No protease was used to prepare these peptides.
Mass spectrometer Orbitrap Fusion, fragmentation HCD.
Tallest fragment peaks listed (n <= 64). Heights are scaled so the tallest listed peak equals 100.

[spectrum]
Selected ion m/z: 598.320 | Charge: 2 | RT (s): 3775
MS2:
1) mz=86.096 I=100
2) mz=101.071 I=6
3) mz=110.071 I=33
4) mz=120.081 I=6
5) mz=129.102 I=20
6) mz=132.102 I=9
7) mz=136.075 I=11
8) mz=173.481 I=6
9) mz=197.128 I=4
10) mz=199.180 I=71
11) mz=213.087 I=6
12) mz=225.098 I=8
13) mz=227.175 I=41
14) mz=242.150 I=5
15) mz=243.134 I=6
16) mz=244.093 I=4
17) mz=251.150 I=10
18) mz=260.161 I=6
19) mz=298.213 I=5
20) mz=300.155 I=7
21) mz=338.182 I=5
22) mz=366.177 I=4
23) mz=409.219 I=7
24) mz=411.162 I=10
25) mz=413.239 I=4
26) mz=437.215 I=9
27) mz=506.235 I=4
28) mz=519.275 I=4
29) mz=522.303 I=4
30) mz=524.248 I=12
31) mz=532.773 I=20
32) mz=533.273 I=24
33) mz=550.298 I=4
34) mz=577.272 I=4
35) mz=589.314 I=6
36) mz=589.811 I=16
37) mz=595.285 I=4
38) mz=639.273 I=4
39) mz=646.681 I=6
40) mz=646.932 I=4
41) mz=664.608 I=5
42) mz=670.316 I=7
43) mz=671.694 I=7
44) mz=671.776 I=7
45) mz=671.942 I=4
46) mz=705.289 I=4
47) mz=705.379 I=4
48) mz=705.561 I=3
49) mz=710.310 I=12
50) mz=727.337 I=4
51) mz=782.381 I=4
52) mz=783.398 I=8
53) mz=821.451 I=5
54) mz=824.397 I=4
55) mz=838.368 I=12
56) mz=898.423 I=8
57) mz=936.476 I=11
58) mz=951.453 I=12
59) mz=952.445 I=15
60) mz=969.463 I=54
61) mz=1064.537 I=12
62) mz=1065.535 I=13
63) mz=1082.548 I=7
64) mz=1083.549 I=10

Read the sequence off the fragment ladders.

The uncharged mass of the precursor at m/z 598.320 (2+) is 1194.625 Da.

y ladder, read from the C-terminal end, beginning with water plus a proton (19.018):
y1 132.102: +113.084 = L/I
y2 260.161: +128.059 = Q
y? 670.316: +410.155 = an open gap
y? 783.398: +113.082 = L/I
y? 898.423: +115.025 = D
y? 969.463: +71.040 = A
y? 1082.548: +113.085 = L/I
What is left from the last y ion to MH+: 113.08 = L/I

b ions in order from the N-terminus, measured from a proton (1.007):
b2 227.175: +226.168 = possibly L/I + L/I
b3 298.213: +71.038 = A
b4 413.239: +115.026 = D
b? 821.451: +408.212 = an open gap
b? 936.476: +115.025 = D
b? 1064.537: +128.061 = Q
Remainder from the last b ion to MH+ minus water: 113.09 = L/I

b 821.451 plus y 670.316 differs from the neutral mass plus two protons by 295.13 = an open gap

Together the steps give LLADL[gap 295.13]DQL, with each open stretch written as its mass. Read L as L or I.

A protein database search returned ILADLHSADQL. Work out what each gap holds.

295.13 = HSA (calculated 295.128)
Calculated mass 1194.624 Da; observed 1194.625 Da.

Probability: 0.99
Labelled peaks: y1 at 132.102 | y2 at 260.161 | y6 at 670.316 | y7 at 783.398 | y8 at 898.423 | y9 at 969.463 | y10 at 1082.548 | b2 at 227.175 | b3 at 298.213 | b4 at 413.239 | b8 at 821.451 | b9 at 936.476 | b10 at 1064.537 | b10^2 at 532.773 | y2-H2O at 242.150 | y2-NH3 at 243.134 | y9-H2O at 951.453 | y9-NH3 at 952.445 | a2 at 199.180 | precursor-H2O^2 at 589.314 | precursor-NH3^2 at 589.811 | int HS at 225.098 | int DQ at 244.093 | int LH at 251.150 | int LAD at 300.155 | int LHS at 338.182 | int DLH at 366.177 | int LHSA at 409.219 | int HSAD at 411.162 | int ADLH at 437.215 | imm L/I at 86.096 | imm Q at 101.071 | imm H at 110.071 | b10^2+i at 533.273 | b10+i at 1065.535